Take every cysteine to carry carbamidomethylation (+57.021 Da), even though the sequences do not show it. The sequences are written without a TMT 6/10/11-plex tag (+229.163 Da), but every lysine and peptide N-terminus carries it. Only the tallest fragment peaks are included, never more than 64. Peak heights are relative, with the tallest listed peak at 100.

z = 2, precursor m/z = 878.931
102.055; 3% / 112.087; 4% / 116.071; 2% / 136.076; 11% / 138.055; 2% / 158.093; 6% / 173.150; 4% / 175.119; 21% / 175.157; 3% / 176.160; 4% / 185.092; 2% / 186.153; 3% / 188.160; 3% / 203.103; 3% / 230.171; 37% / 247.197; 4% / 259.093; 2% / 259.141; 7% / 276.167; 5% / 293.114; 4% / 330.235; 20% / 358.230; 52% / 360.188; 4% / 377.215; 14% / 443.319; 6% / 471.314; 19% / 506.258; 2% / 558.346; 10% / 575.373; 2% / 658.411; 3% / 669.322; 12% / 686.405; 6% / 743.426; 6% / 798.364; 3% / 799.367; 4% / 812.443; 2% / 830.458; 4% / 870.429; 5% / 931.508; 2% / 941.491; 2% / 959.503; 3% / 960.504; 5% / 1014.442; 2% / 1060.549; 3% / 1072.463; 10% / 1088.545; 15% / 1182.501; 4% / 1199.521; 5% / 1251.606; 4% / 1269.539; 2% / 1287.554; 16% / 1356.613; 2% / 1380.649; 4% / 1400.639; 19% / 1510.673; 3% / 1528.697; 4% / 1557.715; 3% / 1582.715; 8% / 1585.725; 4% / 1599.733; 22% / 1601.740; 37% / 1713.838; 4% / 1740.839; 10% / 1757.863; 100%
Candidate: QLSQGSEEYETTR (99%)
PTMs: only the fixed ones
Calculated mass: 1755.8478 Da
Explained intensity: 52%
Bonds covered: 12 of 12
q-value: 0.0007
Protein: RNA polymerase II elongation factor ELL (ELL, P55199)
Stretches of unproven order: none
Peak assignments: 102.055 -> immonium E, 112.087 -> immonium R-NH3, 136.076 -> immonium Y, 158.093 -> y_1-NH3, 175.119 -> y_1, 185.092 -> int TT-H2O, 203.103 -> int TT, 230.171 -> tag ion, 259.093 -> int EE, 259.141 -> y_2-NH3, 276.167 -> y_2, 293.114 -> int EY, 330.235 -> a_1, 358.230 -> b_1, 360.188 -> y_3-NH3, 377.215 -> y_3, 443.319 -> a_2, 471.314 -> b_2, 506.258 -> y_4, 558.346 -> b_3, 658.411 -> a_4, 669.322 -> y_5, 686.405 -> b_4, 743.426 -> b_5, 798.364 -> y_6, 812.443 -> b_6-H2O, 830.458 -> b_6, 931.508 -> a_7, 941.491 -> b_7-H2O, 959.503 -> b_7, 1014.442 -> y_8, 1060.549 -> a_8, 1088.545 -> b_8, 1182.501 -> y_10-NH3, 1199.521 -> y_10, 1251.606 -> b_9, 1380.649 -> b_10

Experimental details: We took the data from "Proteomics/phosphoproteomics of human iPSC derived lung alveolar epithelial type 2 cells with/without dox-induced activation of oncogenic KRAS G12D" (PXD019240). The sample was sourced from Homo sapiens. The sample: strain: iPSC line with NKX2-1 GFP and SFTPC tdTomato reporters; material: iPSC-derived alveolar epithelial type 2 cells; genotype: doxycycline-inducible KRAS G12D in AAVS1; extract: whole proteome; tmt mix: doxycycline vs vehicle. Proteins were subjected to digestion with trypsin. The measurements were made on Q Exactive HF-X. Multiply charged fragments may be listed at their singly charged m/z, since the data were charge-deconvoluted.